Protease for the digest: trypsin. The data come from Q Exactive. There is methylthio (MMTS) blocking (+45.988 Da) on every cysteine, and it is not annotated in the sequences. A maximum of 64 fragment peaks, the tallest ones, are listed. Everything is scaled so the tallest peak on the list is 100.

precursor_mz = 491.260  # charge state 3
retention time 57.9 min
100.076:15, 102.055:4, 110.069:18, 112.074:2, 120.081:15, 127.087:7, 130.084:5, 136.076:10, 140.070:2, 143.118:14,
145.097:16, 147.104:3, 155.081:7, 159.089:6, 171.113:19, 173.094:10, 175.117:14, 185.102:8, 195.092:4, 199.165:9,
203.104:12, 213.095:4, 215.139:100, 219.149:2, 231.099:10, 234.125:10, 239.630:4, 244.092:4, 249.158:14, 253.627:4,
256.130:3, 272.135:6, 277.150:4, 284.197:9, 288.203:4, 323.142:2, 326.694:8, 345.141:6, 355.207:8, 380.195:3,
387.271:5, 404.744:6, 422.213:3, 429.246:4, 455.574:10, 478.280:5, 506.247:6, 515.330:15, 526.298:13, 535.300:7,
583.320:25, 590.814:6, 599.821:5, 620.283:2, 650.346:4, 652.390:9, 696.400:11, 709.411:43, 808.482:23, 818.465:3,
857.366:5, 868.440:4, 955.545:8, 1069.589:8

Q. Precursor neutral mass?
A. Neutral mass: 1470.758 Da; formula: (m/z − 1.00728) × 3.

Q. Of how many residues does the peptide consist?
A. Peptide length = 13 residues.

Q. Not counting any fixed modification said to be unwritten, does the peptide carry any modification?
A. No.

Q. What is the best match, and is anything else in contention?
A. ATTENFVGHQVLR
How sure: secure

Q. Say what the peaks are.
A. 175.117 -> y1; 288.203 -> y2; 387.271 -> y3; 515.330 -> y4; 652.390 -> y5; 326.694 -> y5^2; 709.411 -> y6; 355.207 -> y6^2; 808.482 -> y7; 404.744 -> y7^2; 955.545 -> y8; 478.280 -> y8^2; 1069.589 -> y9; 535.300 -> y9^2; 599.821 -> y10^2; 650.346 -> y11^2; 173.094 -> b2; 590.814 -> y10-H2O^2; 155.081 -> b2-H2O; 256.130 -> b3-H2O; 145.097 -> a2; 345.141 -> int. TEN; 422.213 -> int. VGHQ; 102.055 -> imm(E); 110.069 -> imm(H); 120.081 -> imm(F)

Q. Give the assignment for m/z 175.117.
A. The ion y1 accounts for m/z 175.117: the last residue (R), charge 1+.

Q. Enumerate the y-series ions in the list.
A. y1, y2, y3, y4, y5, y6, y7, y8, y9, y10 and y11.